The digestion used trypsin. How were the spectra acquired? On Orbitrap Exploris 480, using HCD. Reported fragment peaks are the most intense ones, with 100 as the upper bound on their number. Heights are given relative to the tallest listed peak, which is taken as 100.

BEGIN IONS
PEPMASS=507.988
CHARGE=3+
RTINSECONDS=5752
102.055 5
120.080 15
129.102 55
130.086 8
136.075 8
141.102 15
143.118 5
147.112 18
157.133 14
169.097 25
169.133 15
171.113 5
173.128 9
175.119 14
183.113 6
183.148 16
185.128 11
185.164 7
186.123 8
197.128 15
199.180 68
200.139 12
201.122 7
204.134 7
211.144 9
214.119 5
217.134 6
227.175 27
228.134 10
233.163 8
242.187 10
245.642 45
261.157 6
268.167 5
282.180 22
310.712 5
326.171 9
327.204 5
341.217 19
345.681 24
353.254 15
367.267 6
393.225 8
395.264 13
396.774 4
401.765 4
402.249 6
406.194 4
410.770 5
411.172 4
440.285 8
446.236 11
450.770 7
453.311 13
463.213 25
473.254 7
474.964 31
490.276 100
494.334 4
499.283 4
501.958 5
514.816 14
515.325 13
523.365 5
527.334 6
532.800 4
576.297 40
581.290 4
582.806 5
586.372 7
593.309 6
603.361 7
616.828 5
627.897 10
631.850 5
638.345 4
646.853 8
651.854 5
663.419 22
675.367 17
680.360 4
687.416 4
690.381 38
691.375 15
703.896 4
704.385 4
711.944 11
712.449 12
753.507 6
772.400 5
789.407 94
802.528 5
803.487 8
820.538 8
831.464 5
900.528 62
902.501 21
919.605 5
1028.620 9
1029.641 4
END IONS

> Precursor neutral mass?
Taking the proton mass 1.00728 off the m/z and then multiplying by 3 gives 1520.942 Da.

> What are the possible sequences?
- VPALIKPISIPAFR [0.99]

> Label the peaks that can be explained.
490.276,y4
900.528,y8
245.642,y4^2+
474.964,y13^3+
663.419,y12^2+
282.180,int PAL
197.128,b2
169.133,a2
120.080,Imm-F
514.816,y9^2+
175.119,y1
395.264,int PALI
712.449,y13^2+ iso1
711.944,y13^2+
627.897,y11^2+
1028.620,y9
393.225,y3
450.770,y8^2+
603.361,y5
473.254,y4-NH3
919.605,b9
268.167,b3
494.334,b5
Further peaks fit a co-eluting peptide: IINVLGSDGK, charge 2, m/z 508.29; its peaks: y1 147.112, y2 204.134, b2 227.175, b3 341.217, y4 406.194, b4 440.285, y5 463.213, y6 576.297, y7 675.367, y8 789.407